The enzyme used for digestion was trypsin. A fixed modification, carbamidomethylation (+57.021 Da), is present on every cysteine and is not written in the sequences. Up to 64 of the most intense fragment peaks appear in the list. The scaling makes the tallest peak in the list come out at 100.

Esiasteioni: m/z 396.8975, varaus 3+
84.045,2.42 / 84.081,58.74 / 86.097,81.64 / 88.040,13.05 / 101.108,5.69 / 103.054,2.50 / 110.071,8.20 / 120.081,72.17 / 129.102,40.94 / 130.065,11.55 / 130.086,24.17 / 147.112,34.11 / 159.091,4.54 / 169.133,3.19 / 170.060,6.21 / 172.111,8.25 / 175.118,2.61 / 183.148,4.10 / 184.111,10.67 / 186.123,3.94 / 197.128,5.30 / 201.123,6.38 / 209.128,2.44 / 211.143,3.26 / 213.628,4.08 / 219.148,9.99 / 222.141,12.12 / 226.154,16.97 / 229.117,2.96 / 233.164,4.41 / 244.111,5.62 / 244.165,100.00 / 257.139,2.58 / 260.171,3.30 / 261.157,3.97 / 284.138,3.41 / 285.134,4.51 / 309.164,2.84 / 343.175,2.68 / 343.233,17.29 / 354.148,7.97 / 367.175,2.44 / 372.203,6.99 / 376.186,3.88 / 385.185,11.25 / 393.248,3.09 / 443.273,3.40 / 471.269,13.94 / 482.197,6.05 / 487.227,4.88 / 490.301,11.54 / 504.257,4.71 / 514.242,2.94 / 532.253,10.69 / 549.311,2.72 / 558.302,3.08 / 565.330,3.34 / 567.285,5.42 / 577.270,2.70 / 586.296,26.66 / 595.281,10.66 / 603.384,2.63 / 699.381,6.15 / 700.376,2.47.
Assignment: KGWVDLFVPK (confidence 99%)
PTMs: none
Elemental formula: C59H89N13O13
Calculated monoisotopic mass: 1187.6703 Da
Precursor error: +0.3 ppm
Cleavages seen: 8 of 9
Measured neutral mass: 1187.671 Da
Peak labels:
244.165,y(2)
86.097,immonium L/I
120.081,immonium F
84.081,immonium K-17
129.102,y(1)-18
147.112,y(1)
586.296,b(5)
130.086,y(1)-17
343.233,y(3)
226.154,y(2)-18
471.269,b(4)
88.040,immonium D
490.301,y(4)
372.203,b(3)
201.123,DL-28 internal
699.381,b(6)
101.108,a(1)
197.128,VP internal
159.091,immonium W
233.164,LF-28 internal
261.157,LF internal
186.123,b(2)
376.186,DLF internal
443.273,a(4)
169.133,VP-28 internal
558.302,a(5)
229.117,DL internal
343.175,GWV internal
603.384,y(5)